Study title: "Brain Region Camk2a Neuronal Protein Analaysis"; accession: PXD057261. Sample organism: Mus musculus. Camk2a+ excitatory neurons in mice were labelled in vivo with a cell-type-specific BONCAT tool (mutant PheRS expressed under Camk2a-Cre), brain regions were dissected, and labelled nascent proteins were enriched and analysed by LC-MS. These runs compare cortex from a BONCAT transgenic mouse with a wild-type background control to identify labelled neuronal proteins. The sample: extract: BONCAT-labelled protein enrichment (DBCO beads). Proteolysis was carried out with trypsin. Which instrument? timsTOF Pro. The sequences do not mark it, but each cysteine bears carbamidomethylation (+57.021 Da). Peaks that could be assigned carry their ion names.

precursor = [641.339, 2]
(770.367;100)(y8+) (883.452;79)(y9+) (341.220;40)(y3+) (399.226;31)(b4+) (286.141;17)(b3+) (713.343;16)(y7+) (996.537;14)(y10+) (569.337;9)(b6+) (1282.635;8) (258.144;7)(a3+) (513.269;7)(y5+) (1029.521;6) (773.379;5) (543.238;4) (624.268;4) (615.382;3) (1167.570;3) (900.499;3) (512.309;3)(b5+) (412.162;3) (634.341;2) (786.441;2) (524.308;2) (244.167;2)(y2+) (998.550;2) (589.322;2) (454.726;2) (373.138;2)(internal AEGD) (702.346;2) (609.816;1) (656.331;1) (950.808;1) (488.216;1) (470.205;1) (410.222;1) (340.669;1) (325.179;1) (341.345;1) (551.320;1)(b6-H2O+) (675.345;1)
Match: (+27.99)-SGIIIGAEGDPPK
How sure: likely